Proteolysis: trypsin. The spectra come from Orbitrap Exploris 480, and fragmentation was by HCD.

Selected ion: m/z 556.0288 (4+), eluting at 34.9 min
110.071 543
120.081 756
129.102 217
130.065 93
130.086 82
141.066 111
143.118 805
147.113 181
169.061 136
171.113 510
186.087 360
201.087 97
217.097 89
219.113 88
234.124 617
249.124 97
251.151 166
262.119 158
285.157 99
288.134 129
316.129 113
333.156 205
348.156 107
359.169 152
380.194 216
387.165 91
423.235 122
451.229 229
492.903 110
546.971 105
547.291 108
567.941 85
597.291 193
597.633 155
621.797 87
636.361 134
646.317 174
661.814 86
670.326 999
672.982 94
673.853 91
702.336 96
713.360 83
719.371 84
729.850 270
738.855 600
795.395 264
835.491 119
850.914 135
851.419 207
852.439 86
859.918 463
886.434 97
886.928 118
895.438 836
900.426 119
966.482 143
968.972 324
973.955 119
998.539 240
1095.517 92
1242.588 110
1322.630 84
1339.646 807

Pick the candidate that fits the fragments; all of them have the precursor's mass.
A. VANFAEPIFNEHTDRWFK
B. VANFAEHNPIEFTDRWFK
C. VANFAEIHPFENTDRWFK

Result: C, VANFAEIHPFENTDRWFK.

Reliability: 0.99
What each peak is:
- y1, 147.113
- y4, 636.361
- y6, 852.439
- y7, 966.482
- y8, 1095.517
- y9, 1242.588
- y9^2, 621.797
- y10, 1339.646
- y10^2, 670.326
- y11^2, 738.855
- y11^3, 492.903
- y12^2, 795.395
- y13^2, 859.918
- y14^2, 895.438
- y14^3, 597.291
- y15^2, 968.972
- y15^3, 646.317
- b2, 171.113
- b3, 285.157
- y1-H2O, 129.102
- y1-NH3, 130.086
- y10-NH3, 1322.630
- y10-NH3^2, 661.814
- y11-H2O^2, 729.850
- y13-H2O^2, 850.914
- y14-H2O^2, 886.434
- y14-NH3^2, 886.928
- a2, 143.118
- int AN, 186.087
- int AE, 201.087
- int FA, 219.113
- int NF-CO, 234.124
- int IH, 251.151
- int NF, 262.119
- int ANF, 333.156
- int FAE, 348.156
- int EIH, 380.194
- int AEIH, 451.229
- imm H, 110.071
- imm F, 120.081
- y13-H2O^2 isotope, 851.419